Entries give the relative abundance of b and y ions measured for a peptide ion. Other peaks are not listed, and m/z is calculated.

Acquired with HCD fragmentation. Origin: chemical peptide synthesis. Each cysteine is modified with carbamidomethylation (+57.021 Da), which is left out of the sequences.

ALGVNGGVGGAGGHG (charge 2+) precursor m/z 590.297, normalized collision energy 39
- 185.128,87 [b2]
- 213.098,69 [y2]
- 242.150,100 [b3]
- 270.120,24 [y3]
- 327.141,47 [y4]
- 398.178,15 [y5]
- 455.200,31 [y6]
- 512.221,91 [y7]
- 611.290,21 [y8]
- 668.311,21 [y9]
- 725.333,35 [y10]
- 839.375,34 [y11]
- 995.465,10 [y13]

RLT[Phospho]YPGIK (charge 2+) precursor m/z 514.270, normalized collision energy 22
- 147.113,37 [y1]
- 270.192,14 [b2]
- 317.218,4 [y3]
- 384.676,4 [b6++]
- 414.271,35 [y4]
- 451.206,38 [b3]
- 577.334,100 [y5]
- 614.270,12 [b4]
- 758.348,6 [y6]
- 768.344,20 [b6]
- 881.428,49 [b7]

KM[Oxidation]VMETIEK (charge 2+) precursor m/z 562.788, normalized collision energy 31
- 147.113,50 [y1]
- 276.155,34 [y2]
- 389.239,7 [y3]
- 490.287,25 [y4]
- 619.330,12 [y5]
- 635.289,12 [b5]
- 736.337,22 [b6]
- 750.370,42 [y6]
- 849.421,100 [b7]
- 978.463,18 [b8]
- 996.474,53 [y8]

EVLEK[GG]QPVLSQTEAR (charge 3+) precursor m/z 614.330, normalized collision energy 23
- 175.119,2 [y1]
- 229.118,27 [b2]
- 246.156,5 [y2]
- 302.656,3 [y5++]
- 342.202,6 [b3]
- 346.172,11 [y6++]
- 375.199,7 [y3]
- 402.714,13 [y7++]
- 421.224,4 [b6++]
- 452.248,1 [y8++]
- 469.751,4 [b7++]
- 471.245,6 [b4]
- 476.246,26 [y4]
- 500.775,75 [y9++]
- 519.285,19 [b8++]
- 564.804,7 [y10++]
- 575.827,9 [b9++]
- 604.305,22 [y5]
- 619.343,3 [b10++]
- 683.372,1 [b11++]
- 685.873,27 [y11++]
- 691.337,82 [y6]
- 713.383,5 [b5]
- 733.896,1 [b12++]
- 750.394,22 [y12++]
- 798.417,5 [b13++]
- 804.421,100 [y7]
- 806.936,65 [y13++]
- 841.441,13 [b6]
- 856.471,1 [y14++]
- 903.489,6 [y8]
- 1000.542,26 [y9]
- 1037.563,5 [b8]
- 1128.601,2 [y10]
- 1150.647,2 [b9]

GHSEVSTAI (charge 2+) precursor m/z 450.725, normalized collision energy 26
- 132.102,100 [y1]
- 195.088,8 [b2]
- 203.139,46 [y2]
- 255.619,2 [b5++]
- 282.120,4 [b3]
- 299.135,3 [b6++]
- 304.187,3 [y3]
- 349.659,4 [b7++]
- 385.177,3 [b8++]
- 411.162,12 [b4]
- 510.231,38 [b5]
- 597.263,15 [b6]
- 698.310,44 [b7]
- 769.348,77 [b8]

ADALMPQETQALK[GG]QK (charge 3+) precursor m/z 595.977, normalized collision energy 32
- 147.113,17 [y1]
- 187.071,29 [b2]
- 258.108,53 [b3]
- 275.171,10 [y2]
- 371.193,21 [b4]
- 502.233,4 [b5]
- 517.309,19 [y3]
- 594.323,6 [y9++]
- 630.393,15 [y4]
- 642.849,100 [y10++]
- 701.430,22 [y5]
- 708.369,25 [y11++]
- 764.911,4 [y12++]
- 829.489,11 [y6]
- 930.537,22 [y7]
- 1059.579,26 [y8]
- 1187.638,4 [y9]
- 1284.691,13 [y10]

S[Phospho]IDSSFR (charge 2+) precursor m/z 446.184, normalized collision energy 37
- 175.119,25 [y1]
- 322.187,9 [y2]
- 409.219,15 [y3]
- 496.251,69 [y4]
- 611.278,100 [y5]
- 724.362,6 [y6]

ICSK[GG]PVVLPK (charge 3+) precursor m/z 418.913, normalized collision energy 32
- 147.113,13 [y1]
- 244.166,100 [y2]
- 274.122,24 [b2]
- 302.150,3 [b4++]
- 326.723,12 [y6++]
- 357.250,23 [y3]
- 361.154,4 [b3]
- 456.318,21 [y4]
- 555.386,10 [y5]
- 571.324,2 [y9++]
- 603.292,4 [b4]
- 652.439,34 [y6]
- 799.413,1 [b6]
- 898.482,2 [b7]

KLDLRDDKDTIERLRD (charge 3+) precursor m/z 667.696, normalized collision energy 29
- 134.045,3 [y1]
- 242.186,2 [b2]
- 280.169,10 [y4++]
- 357.213,13 [b3]
- 403.230,3 [y3]
- 451.756,100 [y7++]
- 509.270,6 [y8++]
- 550.291,3 [b9++]
- 559.331,2 [y4]
- 573.317,43 [y9++]
- 600.815,3 [b10++]
- 626.398,2 [b5]
- 630.831,14 [y10++]
- 657.357,2 [b11++]
- 688.344,8 [y11++]
- 741.425,7 [b6]
- 822.937,10 [y13++]
- 856.452,19 [b7]
- 880.450,2 [y14++]
- 1099.574,19 [b9]

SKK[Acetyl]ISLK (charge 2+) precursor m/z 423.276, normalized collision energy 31
- 147.113,42 [y1]
- 216.134,15 [b2]
- 260.197,15 [y2]
- 293.682,1 [b5++]
- 347.229,32 [y3]
- 350.224,1 [b6++]
- 379.760,22 [y6++]
- 386.240,19 [b3]
- 460.313,25 [y4]
- 499.324,10 [b4]
- 586.356,12 [b5]
- 630.419,100 [y5]
- 699.440,7 [b6]
- 758.513,4 [y6]

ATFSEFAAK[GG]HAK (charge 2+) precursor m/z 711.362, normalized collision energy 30
- 147.113,10 [y1]
- 173.092,23 [b2]
- 218.150,14 [y2]
- 320.160,4 [b3]
- 355.209,35 [y3]
- 407.193,10 [b4]
- 443.748,10 [y7++]
- 508.270,10 [y8++]
- 536.235,8 [b5]
- 551.786,43 [y9++]
- 597.347,31 [y4]
- 625.320,72 [y10++]
- 638.309,4 [b11++]
- 668.384,52 [y5]
- 675.844,24 [y11++]
- 739.421,73 [y6]
- 754.341,5 [b7]
- 825.378,2 [b8]
- 886.489,100 [y7]
- 1015.532,42 [y8]
- 1067.516,7 [b9]
- 1102.564,77 [y9]
- 1204.575,5 [b10]
- 1249.632,23 [y10]
- 1275.612,4 [b11]

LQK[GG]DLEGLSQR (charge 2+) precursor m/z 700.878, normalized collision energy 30
- 175.119,11 [y1]
- 242.150,36 [b2]
- 303.178,8 [y2]
- 390.210,38 [y3]
- 484.288,34 [b3]
- 503.294,9 [y4]
- 560.315,71 [y5]
- 580.307,47 [y9++]
- 599.315,10 [b4]
- 644.336,24 [y10++]
- 689.358,52 [y6]
- 712.399,5 [b5]
- 802.442,51 [y7]
- 841.441,6 [b6]
- 898.463,2 [b7]
- 917.469,100 [y8]
- 1011.547,4 [b8]
- 1098.579,1 [b9]
- 1159.607,97 [y9]
- 1287.665,2 [y10]

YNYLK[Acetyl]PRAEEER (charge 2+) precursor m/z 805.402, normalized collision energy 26
- 175.119,48 [y1]
- 278.114,20 [b2]
- 304.162,99 [y2]
- 433.204,23 [y3]
- 441.177,18 [b3]
- 443.723,4 [y7++]
- 633.284,4 [y5]
- 666.849,20 [y10++]
- 724.366,6 [b5]
- 886.438,6 [y7]
- 1177.600,19 [b9]
- 1306.643,100 [b10]
- 1435.685,42 [b11]

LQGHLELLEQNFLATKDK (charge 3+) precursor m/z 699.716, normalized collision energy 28
- 147.113,59 [y1]
- 242.150,56 [b2]
- 262.140,29 [y2]
- 390.235,15 [y3]
- 396.224,14 [b7++]
- 452.766,13 [b8++]
- 491.282,40 [y4]
- 517.287,16 [b9++]
- 532.790,24 [y9++]
- 549.314,17 [b5]
- 562.320,100 [y5]
- 581.317,29 [b10++]
- 597.312,16 [y10++]
- 638.338,31 [b11++]
- 675.404,80 [y6]
- 678.357,80 [b6]
- 711.872,28 [b12++]
- 791.441,95 [b7]
- 822.472,58 [y7]
- 831.459,28 [y14++]
- 899.989,15 [y15++]
- 904.525,60 [b8]
- 928.499,79 [y16++]
- 936.515,71 [y8]
- 1033.568,53 [b9]
- 1064.573,21 [y9]
- 1161.626,17 [b10]
- 1193.616,12 [y10]